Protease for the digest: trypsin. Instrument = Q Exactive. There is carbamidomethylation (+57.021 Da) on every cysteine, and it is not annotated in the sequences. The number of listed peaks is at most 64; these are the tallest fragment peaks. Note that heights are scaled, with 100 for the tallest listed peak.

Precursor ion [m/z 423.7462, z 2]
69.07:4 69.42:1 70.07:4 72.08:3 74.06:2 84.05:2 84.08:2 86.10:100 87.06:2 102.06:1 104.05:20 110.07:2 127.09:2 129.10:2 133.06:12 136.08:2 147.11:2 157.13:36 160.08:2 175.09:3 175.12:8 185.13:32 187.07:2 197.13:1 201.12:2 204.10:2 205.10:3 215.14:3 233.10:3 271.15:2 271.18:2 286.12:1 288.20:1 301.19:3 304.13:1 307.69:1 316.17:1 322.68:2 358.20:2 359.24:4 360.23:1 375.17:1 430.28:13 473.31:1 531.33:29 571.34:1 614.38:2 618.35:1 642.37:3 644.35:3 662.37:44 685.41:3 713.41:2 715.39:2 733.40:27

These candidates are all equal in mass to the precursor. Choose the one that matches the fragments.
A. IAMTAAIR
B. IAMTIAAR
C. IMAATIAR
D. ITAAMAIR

A (IAMTAAIR). Matched b and y ions: 9 for A, 7 for B, 5 for C and 5 for D.

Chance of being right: 99%
Peak assignments:
  86.10 imm(L/I)
  662.37 y6
  157.13 a2
  185.13 b2
  531.33 y5
  733.40 y7
  104.05 imm(M)
  430.28 y4
  175.12 y1
  359.24 y3
  644.35 y6-H2O
  233.10 internal MT
  205.10 internal MT-CO
  358.20 y7-H2O++
  271.18 y2-NH3
  322.68 y6-H2O++
  74.06 imm(T)
  715.39 y7-H2O
  288.20 y2
  375.17 internal AMTA
  304.13 internal AMT
  286.12 internal AMT-H2O
  316.17 b3